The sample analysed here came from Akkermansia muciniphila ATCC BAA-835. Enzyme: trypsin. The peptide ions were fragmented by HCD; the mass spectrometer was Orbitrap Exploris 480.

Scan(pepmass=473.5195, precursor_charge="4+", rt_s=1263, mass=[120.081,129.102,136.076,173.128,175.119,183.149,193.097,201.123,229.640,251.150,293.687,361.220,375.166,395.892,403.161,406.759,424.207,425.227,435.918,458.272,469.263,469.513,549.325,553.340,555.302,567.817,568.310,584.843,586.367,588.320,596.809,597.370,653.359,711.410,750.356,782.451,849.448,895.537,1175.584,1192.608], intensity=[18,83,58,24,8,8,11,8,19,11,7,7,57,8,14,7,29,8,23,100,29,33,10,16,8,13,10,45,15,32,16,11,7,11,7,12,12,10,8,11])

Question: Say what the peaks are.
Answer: imm. F (120.081), y1+ (175.119), y4++ (229.640), y5++ (293.687), y3+ (361.220), y4+ (458.272), p-NH3++++ (469.263), p-NH3++++ M+1 (469.513), y15+++ (555.302), y11++ (567.817), y5+ (586.367), y16+++ (588.320), b11++ (596.809), b11-NH3+ (1175.584), b11+ (1192.608)

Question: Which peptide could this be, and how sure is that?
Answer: KVRFPESSGFGIKPVSR 99%
Looks chimeric with: SLNPLLANPPKGAK (3+), giving b2+ (201.123), y6+ (597.370), y7+ (711.410), y8+ (782.451), y9+ (895.537)